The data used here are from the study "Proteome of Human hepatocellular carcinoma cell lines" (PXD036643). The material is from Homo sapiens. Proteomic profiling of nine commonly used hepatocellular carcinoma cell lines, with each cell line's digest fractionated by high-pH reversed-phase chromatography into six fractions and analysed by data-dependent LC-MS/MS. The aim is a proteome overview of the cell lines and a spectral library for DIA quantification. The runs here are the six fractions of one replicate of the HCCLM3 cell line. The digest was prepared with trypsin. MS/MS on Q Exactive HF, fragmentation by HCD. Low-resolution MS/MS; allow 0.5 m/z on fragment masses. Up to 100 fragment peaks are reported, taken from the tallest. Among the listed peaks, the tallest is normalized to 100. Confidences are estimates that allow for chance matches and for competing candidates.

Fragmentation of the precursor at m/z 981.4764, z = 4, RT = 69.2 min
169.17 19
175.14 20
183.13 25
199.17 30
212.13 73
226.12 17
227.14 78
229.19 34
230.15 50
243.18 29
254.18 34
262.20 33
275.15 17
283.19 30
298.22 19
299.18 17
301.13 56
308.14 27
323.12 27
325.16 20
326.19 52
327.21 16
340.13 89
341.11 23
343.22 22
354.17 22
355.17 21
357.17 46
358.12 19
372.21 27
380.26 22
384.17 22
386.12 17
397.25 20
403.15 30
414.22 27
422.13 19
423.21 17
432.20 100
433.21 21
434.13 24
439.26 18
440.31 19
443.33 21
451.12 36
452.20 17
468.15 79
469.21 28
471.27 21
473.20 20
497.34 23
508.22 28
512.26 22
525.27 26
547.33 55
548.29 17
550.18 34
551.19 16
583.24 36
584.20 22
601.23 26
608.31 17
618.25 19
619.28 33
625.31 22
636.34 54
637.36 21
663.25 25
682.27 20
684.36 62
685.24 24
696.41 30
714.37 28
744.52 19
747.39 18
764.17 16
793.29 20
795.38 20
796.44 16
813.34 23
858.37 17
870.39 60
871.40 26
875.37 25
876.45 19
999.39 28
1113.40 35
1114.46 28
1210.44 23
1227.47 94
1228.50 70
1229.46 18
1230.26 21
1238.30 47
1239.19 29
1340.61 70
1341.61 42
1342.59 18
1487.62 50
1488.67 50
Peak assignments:
y1 +R 175.14
y2 +S 262.20
y4 +AV 432.20
y5 +D 547.33
y6 +H 684.36
y7 +W 870.39
y8 +E 999.39
y9 +N 1113.40
y10 +N 1227.47
y11 +I 1340.61
y12 +F 1487.62
y20++ 1238.30
b5 414.22
b8 +TQA 714.37
b9 +V 813.34
y10-NH3 1210.44
b4-H2O 325.16
b7-H2O 625.31
b9-H2O 795.38
b4 or y3-H2O 343.22
y12++ or y18-H2O+++ 744.52
y4 isotope 433.21
y5 isotope 548.29
y6 isotope 685.24
y7 isotope 871.40
y9 isotope 1114.46
y10 isotope 1228.50
y11 isotope 1341.61
y12 isotope 1488.67
Suggested sequence: LSAAATQAVPAPNQQPEVFC(cam)NQIFINNEWHDAVSR
Conf.: secure, 99%
Monoisotopic mass: 3921.8857 Da; Mass error: -2.3 ppm; Matched intensity: 36%; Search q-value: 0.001; Taxon: Homo sapiens